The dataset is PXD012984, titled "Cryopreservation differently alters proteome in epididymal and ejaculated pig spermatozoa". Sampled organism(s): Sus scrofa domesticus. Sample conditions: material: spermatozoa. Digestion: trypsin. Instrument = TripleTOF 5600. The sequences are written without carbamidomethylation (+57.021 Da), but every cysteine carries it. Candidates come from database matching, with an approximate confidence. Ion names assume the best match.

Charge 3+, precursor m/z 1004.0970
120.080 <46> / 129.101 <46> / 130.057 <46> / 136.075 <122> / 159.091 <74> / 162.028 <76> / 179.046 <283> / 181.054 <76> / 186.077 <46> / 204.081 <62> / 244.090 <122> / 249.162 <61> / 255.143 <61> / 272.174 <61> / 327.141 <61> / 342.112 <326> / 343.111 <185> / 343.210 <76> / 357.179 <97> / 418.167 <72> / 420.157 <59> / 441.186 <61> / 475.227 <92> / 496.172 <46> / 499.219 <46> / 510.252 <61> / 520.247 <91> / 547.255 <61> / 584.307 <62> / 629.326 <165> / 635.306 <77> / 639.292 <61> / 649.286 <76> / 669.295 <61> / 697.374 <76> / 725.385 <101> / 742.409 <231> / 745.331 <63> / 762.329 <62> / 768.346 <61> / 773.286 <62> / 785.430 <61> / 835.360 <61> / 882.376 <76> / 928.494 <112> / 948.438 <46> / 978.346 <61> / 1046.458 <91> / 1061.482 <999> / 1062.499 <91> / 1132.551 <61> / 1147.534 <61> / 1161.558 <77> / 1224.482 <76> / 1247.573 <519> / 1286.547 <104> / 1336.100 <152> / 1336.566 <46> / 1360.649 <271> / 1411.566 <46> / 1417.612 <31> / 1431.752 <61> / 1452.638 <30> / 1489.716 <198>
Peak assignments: {"y(1) +C": 179.05, "y(2) +Y": 342.11, "y(3) +V": 441.19, "b(6)": 629.33, "b(7) +L": 742.41, "b(8) +W": 928.49, "b(3)-H2O": 255.14, "b(5)-NH3": 499.22, "b(7)-NH3": 725.39, "internal ENL": 357.18, "internal CATS": 420.16, "imm Y": 136.08, "imm W": 159.09}
Candidate peptides: {"GSKENLLWCATSYNYDQDHTWVYC": 0.90}
Formula: C133H184N34O43S2
Calculated monoisotopic mass: 3009.2698 Da
Error: -0.2 ppm
Matched intensity: 25%
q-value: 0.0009
Protein: Epididymal sperm-binding protein 1 (ELSPBP1, Q7YR83)
Measured neutral mass: 3009.269 Da
Order not fixed by the main ion series: G1-L6, C9-W21